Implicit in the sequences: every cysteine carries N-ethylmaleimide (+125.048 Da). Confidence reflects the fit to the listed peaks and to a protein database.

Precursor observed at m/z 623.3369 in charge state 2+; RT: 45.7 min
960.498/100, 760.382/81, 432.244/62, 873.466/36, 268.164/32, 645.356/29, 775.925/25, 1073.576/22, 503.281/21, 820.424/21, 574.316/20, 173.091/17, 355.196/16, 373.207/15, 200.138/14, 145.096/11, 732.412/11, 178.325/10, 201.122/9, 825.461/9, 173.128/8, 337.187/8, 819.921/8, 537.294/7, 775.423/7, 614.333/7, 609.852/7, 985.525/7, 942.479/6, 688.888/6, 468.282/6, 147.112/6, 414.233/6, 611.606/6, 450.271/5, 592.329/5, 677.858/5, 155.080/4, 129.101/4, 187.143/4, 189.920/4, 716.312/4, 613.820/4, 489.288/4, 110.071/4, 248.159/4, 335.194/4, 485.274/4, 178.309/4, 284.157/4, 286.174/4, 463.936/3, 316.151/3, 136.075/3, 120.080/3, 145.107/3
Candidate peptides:
- ATISLDAAAPSTK (99%)
Formula: C53H92N14O20
Calculated mass: 1244.6612 Da
Error: -1.6 ppm
Bonds covered: 11 of 12
Neutral mass: 1244.659 Da
Ion assignments: 129.101: y1-H2O; 145.096: a2; 147.112: y1; 155.080: b2-H2O; 173.091: b2; 173.128: internal IS-CO; 201.122: internal IS; 248.159: y2; 268.164: b3-H2O; 286.174: b3; 316.151: internal SLD; 335.194: y3; 355.196: b4-H2O; 373.207: b4; 414.233: y4-H2O; 432.244: y4; 468.282: b5-H2O; 485.274: y5-H2O; 503.281: y5; 537.294: y11^2+; 574.316: y6; 614.333: precursor-H2O^2+; 645.356: y7; 760.382: y8; 873.466: y9; 942.479: y10-H2O; 960.498: y10; 1073.576: y11

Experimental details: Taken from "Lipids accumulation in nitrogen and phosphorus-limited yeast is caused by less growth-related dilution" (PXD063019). Species in the dataset: Yarrowia lipolytica and Rhodotorula toruloides. Sample conditions: strain: IFO0880; material: cells; method: label-free data-dependent acquisition, Orbitrap Fusion Lumos. Digestion protease: trypsin. Tandem mass spectra were obtained by HCD.